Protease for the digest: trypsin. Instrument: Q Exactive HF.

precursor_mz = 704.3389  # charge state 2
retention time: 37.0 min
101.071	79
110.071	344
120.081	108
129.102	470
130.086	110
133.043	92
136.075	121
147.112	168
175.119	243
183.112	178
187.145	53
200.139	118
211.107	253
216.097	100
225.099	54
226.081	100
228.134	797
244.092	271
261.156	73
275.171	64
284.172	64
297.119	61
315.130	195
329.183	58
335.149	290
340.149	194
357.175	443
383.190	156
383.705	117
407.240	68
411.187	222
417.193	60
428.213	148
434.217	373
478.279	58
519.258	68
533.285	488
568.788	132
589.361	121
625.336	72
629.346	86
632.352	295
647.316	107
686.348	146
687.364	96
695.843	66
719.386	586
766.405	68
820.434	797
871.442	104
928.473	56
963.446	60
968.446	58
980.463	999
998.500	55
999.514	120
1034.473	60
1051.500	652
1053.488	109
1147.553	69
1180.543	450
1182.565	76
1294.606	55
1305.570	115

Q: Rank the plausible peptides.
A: LNEAC(cam)TSVVVC(cam)R, probability 99%

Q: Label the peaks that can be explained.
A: y8 (980.463), b2 (228.134), y7 (820.434), y9 (1051.500), y6 (719.386), y4 (533.285), y10 (1180.543), b3 (357.175), y3 (434.217), y5 (632.352), y2 (335.149), int(NE) (244.092), b2-17 (211.107), y1 (175.119), b4-17 (411.187), int(NEA) (315.130), b3-17 (340.149), b4 (428.213), a2 (200.139), int(NE-28) (216.097), int(NE-18) (226.081), imm. C(cam) (133.043), int(NEA-18) (297.119), y9-17 (1034.473), y3-17 (417.193), y8-17 (963.446), a3 (329.183)

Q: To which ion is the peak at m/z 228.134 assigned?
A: m/z 228.134 represents b2, namely the first 2 residues (LN), charge 1+.

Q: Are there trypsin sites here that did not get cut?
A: No.

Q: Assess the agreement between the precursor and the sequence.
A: Since the calculated m/z is 704.3396, the error works out to -1.0 ppm.

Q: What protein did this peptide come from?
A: Chitin-binding type-2 domain-containing protein (A0A7M7G9N8), residues 523 to 534.